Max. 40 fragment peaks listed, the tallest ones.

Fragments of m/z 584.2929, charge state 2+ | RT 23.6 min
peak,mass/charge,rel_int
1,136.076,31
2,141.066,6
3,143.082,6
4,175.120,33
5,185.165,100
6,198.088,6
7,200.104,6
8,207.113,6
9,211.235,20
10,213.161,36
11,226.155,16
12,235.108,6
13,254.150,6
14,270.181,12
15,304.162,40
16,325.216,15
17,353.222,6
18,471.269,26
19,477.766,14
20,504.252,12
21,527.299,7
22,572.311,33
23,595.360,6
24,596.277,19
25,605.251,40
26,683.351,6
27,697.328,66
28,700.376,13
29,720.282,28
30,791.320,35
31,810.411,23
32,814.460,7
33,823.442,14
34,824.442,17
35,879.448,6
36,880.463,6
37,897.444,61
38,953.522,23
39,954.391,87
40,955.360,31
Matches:
1. AAQSLTSNYGR | 99%
PTMs: none | Formula: C48H78N16O18 | Calculated mass: 1166.5680 Da | Mass error: +2.8 ppm | Intensity explained: 30% | Backbone bonds with an ion: 6 of 10 | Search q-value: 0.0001 | Organism: Brucella abortus | Measured neutral mass: 1166.571 Da
Peak assignments:
- 136.076: imm Y
- 143.082: b2
- 175.120: y1
- 504.252: y9-H2O²⁺
- 572.311: b6
- 596.277: y5
- 697.328: y6
- 810.411: y7
- 897.444: y8

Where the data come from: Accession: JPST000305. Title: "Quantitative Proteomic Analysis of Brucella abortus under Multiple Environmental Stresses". Sampled organism(s): Brucella abortus. Recorded for this sample: strain: 104-M; material: cells. The sample was digested using trypsin. The mass spectrometer used for acquisition was Q Exactive.